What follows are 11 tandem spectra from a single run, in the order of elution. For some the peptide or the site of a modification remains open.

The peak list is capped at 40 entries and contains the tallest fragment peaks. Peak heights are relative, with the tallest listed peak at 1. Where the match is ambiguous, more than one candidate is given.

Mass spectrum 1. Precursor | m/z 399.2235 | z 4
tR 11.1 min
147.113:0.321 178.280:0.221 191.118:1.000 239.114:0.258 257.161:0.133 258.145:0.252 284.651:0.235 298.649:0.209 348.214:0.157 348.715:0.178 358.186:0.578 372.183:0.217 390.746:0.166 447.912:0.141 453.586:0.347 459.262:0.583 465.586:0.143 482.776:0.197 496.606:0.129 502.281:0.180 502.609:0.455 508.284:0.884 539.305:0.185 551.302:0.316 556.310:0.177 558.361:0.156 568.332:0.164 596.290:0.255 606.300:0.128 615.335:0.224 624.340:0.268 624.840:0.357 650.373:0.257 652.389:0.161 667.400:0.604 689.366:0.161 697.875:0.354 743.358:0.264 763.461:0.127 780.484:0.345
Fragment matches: 191.118 a_2; 508.284 y_12^3+; 667.400 y_5; 459.262 y_11^3+; 780.484 y_6; 147.113 y_1; 551.302 y_4-17; 650.373 y_5-17; 258.145 y_2-17; 390.746 y_6^2+; 568.332 y_4; 257.161 y_2-18; 763.461 y_6-17
First choice: AFQRSSHLVRHQK
Match probability: 0.99
Elemental formula: C69H112N26O18
Calculated monoisotopic mass: 1592.8648 Da
Backbone bonds with an ion: 6 of 12
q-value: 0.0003
Source protein: Zinc finger and SCAN domain-containing protein 26 (ZSCAN26, Q16670)
Residues: 290-302
Protein's organism: Homo sapiens

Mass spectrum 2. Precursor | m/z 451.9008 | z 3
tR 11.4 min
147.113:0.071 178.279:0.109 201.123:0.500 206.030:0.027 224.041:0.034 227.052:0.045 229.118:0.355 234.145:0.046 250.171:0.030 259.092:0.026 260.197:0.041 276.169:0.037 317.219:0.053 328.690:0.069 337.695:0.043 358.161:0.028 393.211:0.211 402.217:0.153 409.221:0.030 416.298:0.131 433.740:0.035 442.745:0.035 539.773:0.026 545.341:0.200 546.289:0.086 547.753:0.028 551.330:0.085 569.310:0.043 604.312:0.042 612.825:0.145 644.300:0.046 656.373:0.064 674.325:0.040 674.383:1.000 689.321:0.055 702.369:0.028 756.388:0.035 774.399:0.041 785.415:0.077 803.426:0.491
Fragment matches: 612.825 y_11^2+; 551.330 y_5; 147.113 y_1; 689.321 b_6; 317.219 y_3; 569.310 y_10^2+; 604.312 y_11-17^2+; 260.197 y_2; 276.169 y_5^2+; 547.753 b_10^2+
First choice: [+42.0106]-SSTRSQNPHGLK
Match probability: 0.90
Elemental formula: C55H92N20O20
Calculated monoisotopic mass: 1352.6797 Da
Backbone bonds with an ion: 7 of 11
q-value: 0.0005
Source protein: Cullin-1 (CUL1, Q13616)
Residues: 2-13
Protein's organism: Homo sapiens

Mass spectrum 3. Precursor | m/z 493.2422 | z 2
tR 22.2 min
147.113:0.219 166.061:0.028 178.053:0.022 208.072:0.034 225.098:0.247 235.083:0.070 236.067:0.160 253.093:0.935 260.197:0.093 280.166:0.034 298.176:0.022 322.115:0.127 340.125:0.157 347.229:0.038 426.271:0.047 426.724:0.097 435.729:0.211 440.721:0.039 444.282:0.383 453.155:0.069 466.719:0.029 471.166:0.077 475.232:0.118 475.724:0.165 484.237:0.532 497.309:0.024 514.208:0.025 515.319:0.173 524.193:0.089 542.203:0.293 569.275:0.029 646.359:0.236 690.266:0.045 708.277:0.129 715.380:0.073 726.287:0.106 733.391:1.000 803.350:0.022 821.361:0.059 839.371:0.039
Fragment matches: 733.391 y_7; 253.093 b_2; 484.237 parent-18^2+; 444.282 y_4; 542.203 b_5; 225.098 a_2; 646.359 y_6; 147.113 y_1; 435.729 y_8^2+; 515.319 y_5; 340.125 b_3; 708.277 b_7-18; 322.115 b_3-18; 726.287 b_7; 426.724 y_8-18^2+; 260.197 y_2; 524.193 b_5-18; 471.166 b_4; 715.380 y_7-18; 235.083 b_2-18; 453.155 b_4-18; 821.361 b_8-18; 426.271 y_4-18; 839.371 b_8; 347.229 y_3; 280.166 int(PSL-18); 514.208 a_5; 497.309 y_5-18; 298.176 int(PSL)
First choice: DHSMAPSLK
Match probability: 0.99
Elemental formula: C41H68N12O14S
Calculated monoisotopic mass: 984.4699 Da
Backbone bonds with an ion: 8 of 8
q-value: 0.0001

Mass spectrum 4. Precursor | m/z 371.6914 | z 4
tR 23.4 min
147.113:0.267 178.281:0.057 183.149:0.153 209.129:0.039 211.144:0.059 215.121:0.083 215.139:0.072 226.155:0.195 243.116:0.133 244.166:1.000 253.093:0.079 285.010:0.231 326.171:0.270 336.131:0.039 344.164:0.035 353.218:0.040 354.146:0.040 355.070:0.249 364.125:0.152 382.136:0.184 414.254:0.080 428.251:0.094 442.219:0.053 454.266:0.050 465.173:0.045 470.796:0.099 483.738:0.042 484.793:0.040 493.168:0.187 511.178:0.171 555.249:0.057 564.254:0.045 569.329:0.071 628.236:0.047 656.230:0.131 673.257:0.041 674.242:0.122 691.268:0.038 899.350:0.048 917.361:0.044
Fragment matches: 244.166 y_2; 326.171 int(PLD); 147.113 y_1; 226.155 y_2-18; 382.136 int(EDH); 511.178 int(EDHE); 364.125 int(EDH-18); 215.139 a_2; 569.329 y_5; 454.266 y_4-18
First choice: LEDHEYKPLDPK
Match probability: 0.90
Elemental formula: C67H102N16O22
Calculated monoisotopic mass: 1482.7355 Da
Backbone bonds with an ion: 3 of 11
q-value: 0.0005

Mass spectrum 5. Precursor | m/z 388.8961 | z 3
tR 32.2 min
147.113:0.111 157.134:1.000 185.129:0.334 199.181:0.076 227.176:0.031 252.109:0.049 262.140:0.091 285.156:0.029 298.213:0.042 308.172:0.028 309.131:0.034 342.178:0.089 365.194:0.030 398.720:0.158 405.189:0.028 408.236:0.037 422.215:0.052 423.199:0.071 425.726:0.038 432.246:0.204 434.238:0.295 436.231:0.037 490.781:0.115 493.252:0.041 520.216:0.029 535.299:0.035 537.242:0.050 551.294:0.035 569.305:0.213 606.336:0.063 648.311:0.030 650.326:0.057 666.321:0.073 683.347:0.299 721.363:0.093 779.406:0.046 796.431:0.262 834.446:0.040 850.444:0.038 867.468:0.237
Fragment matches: 157.134 a_2; 185.129 b_2; 683.347 y_6; 434.238 y_8^2+; 796.431 y_7; 867.468 y_8; 569.305 y_5; 432.246 y_4; 398.720 y_7^2+; 490.781 y_9^2+; 147.113 y_1; 262.140 y_2; 342.178 y_6^2+; 199.181 int(LL-28); 666.321 y_6-17; 423.199 int(HGLD); 422.215 int(LNHG); 252.109 int(NH); 779.406 y_7-17; 298.213 b_3; 425.726 y_8-17^2+; 850.444 y_8-17; 436.231 int(ALNH); 551.294 y_5-18; 309.131 int(NHG); 227.176 int(LL); 365.194 int(LNH); 285.156 y_5^2+; 308.172 int(HGL)
First choice: ALLALNHGLDK
Match probability: 0.99
Elemental formula: C52H89N15O15
Calculated monoisotopic mass: 1163.6663 Da
Backbone bonds with an ion: 8 of 10
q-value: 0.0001
Source protein: Stromal interaction molecule 1 (STIM1, Q13586)
Residues: 582-592
Protein's organism: Homo sapiens

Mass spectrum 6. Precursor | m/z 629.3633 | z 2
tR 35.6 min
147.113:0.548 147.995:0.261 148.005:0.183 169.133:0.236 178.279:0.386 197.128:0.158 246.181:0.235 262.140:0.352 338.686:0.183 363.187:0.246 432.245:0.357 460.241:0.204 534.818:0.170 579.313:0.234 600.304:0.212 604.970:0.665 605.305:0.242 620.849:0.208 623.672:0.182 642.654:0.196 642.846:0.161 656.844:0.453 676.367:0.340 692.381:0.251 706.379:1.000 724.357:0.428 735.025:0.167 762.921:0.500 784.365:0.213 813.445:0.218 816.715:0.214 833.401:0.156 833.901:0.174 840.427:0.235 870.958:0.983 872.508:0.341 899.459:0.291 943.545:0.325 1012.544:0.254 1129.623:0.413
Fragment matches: 147.113 y_1; 1129.623 y_10; 943.545 y_9; 899.459 b_8; 1012.544 b_9; 246.181 y_2; 620.849 parent-17^2+
First choice: KWEGDAVLIVK
Match probability: 0.99
Elemental formula: C59H96N14O16
Calculated monoisotopic mass: 1256.7129 Da
Backbone bonds with an ion: 5 of 10
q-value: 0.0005
Source protein: DNA repair and recombination protein RAD54B (RAD54B, Q9Y620)
Residues: 140-150
Protein's organism: Homo sapiens

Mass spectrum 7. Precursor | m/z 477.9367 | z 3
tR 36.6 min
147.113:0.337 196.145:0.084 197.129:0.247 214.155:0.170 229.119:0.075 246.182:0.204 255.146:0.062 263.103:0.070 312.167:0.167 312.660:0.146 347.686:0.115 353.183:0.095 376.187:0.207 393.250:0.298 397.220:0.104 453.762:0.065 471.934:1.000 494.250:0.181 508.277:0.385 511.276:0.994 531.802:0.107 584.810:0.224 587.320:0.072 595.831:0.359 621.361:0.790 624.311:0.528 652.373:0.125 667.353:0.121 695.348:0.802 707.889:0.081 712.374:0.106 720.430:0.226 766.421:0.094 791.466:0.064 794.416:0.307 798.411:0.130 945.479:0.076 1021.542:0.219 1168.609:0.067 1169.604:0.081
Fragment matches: 471.934 parent-18^3+; 511.276 b_9-18^2+; 695.348 b_6-17; 621.361 y_5; 624.311 b_5-17; 508.277 y_4; 595.831 y_10^2+; 147.113 y_1; 794.416 b_7-17; 393.250 y_3; 197.129 y_3^2+; 720.430 y_6; 584.810 b_10-18^2+; 1021.542 b_9-18; 376.187 int(LDF); 246.182 y_2; 214.155 a_2; 312.167 b_5-18^2+; 312.660 b_5-17^2+; 652.373 y_11^2+; 347.686 b_6-18^2+; 531.802 y_9^2+; 712.374 b_6; 397.220 b_7-18^2+; 353.183 b_3-17; 1169.604 b_10-17; 229.119 int(LD); 587.320 y_10-17^2+; 263.103 int(DF); 1168.609 b_10-18; 453.762 b_8-18^2+; 791.466 y_7; 255.146 b_4-17^2+
First choice: QIQRDAVLDFVK
Match probability: 0.99
Elemental formula: C64H106N18O19
Calculated monoisotopic mass: 1430.7882 Da
Backbone bonds with an ion: 10 of 11
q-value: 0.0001

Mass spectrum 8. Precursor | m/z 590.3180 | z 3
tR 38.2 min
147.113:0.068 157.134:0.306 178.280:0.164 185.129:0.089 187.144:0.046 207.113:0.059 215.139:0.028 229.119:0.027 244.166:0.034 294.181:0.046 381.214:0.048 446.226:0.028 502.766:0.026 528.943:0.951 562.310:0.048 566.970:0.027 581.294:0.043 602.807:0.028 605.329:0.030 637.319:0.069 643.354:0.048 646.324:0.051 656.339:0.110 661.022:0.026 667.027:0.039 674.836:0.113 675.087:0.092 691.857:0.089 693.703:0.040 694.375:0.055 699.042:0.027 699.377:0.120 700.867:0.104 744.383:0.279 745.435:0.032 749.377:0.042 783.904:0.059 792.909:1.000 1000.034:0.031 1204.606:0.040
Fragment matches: 792.909 y_14^2+; 528.943 y_14^3+; 157.134 a_2; 744.383 y_13^2+; 700.867 y_12^2+; 185.129 b_2; 691.857 y_12-18^2+; 147.113 y_1; 783.904 y_14-18^2+; 694.375 y_6; 381.214 y_3; 643.354 y_11^2+; 294.181 y_2; 581.294 y_5; 502.766 b_9^2+
First choice: ALPSDNIRHALAESFK
Match probability: 0.99
Elemental formula: C78H125N23O24
Calculated monoisotopic mass: 1767.9268 Da
Backbone bonds with an ion: 10 of 15
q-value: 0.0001

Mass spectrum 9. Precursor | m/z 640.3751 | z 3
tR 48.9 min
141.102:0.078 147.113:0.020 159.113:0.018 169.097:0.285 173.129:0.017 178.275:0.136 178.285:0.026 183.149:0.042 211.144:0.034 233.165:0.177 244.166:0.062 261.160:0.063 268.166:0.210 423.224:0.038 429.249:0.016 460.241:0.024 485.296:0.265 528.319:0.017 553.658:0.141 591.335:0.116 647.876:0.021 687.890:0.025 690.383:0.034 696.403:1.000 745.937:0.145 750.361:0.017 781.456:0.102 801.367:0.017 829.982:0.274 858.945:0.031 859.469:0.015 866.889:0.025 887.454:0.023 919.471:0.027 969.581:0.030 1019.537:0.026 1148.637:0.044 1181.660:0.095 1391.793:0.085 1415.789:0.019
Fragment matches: 696.403 y_12^2+; 169.097 int(PA); 829.982 y_15^2+; 485.296 y_8^2+; 268.166 int(PAV); 233.165 a_2; 745.937 y_13^2+; 553.658 y_15^3+; 591.335 y_10^2+; 781.456 y_14^2+; 1181.660 y_10; 1391.793 y_12; 141.102 int(PA-28); 261.160 b_2; 244.166 y_2; 183.149 int(PL-28); 423.224 int(PLPD); 211.144 int(PL); 969.581 y_8; 687.890 y_12-17^2+; 647.876 y_11^2+; 147.113 y_1; 528.319 b_5; 429.249 b_4
First choice: LFPAVPLPDIRSLQQPK
Match probability: 0.99
Elemental formula: C90H147N23O23
Calculated monoisotopic mass: 1918.1040 Da
Backbone bonds with an ion: 9 of 16
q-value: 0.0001
Source protein: Meiosis regulator and mRNA stability factor 1 (MARF1, Q9Y4F3)
Residues: 74-90
Protein's organism: Homo sapiens

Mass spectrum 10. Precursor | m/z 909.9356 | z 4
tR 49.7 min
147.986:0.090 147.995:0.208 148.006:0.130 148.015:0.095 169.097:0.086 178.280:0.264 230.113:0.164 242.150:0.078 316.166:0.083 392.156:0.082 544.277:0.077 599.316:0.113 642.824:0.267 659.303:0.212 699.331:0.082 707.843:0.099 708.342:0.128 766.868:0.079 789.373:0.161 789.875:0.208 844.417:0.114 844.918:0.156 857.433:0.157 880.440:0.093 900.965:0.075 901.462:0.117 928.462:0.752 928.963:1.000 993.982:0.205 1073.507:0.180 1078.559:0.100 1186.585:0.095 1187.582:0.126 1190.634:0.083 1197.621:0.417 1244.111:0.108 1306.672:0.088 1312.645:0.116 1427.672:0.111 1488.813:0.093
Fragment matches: 928.963 y_16^2+ isotope; 928.462 y_16^2+; 1197.621 y_10; 659.303 int(PAFLDD); 844.918 y_14^2+ isotope; 1312.645 y_11; 844.417 y_14^2+; 599.316 y_10^2+; 1427.672 y_12; 316.166 int(PAF); 392.156 int(NNY); 544.277 int(PAFLD)
First choice: YLVHC[+57.0215]LQSELNNYM[+15.9949]PAFLDDPEENSLQRPK
Match probability: 0.55
Alternative assignments: anything else - 0.45

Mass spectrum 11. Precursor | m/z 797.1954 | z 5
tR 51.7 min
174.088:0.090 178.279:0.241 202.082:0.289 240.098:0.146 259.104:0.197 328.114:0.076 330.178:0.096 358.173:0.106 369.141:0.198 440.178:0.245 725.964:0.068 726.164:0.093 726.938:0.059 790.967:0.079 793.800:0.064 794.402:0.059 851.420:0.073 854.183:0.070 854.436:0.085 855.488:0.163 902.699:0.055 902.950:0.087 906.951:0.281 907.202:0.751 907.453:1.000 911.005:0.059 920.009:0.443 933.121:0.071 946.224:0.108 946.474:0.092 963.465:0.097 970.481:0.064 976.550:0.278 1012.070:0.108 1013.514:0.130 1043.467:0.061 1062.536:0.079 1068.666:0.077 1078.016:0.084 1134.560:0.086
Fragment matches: 202.082 b_2; 259.104 b_3; 358.173 b_4; 963.465 y_16^2+; 330.178 a_4; 174.088 a_2; 851.420 y_14^2+; 793.800 parent-17^5+; 970.481 y_25^3+; 794.402 y_13^2+
First choice: NSGVPDDIFKLDDLSVLDLSHNQLTEC[+57.0215]PRELENAK
Match probability: 0.60
Alternative assignments: anything else - 0.40

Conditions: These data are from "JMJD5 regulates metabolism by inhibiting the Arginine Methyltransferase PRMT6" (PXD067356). Organisms in this study: Homo sapiens and Mus musculus. Experimental condition: genotype: JMJD5 wild type. Digestion enzyme: trypsin. Spectra were acquired by HCD fragmentation; the instrument was Orbitrap Fusion Lumos.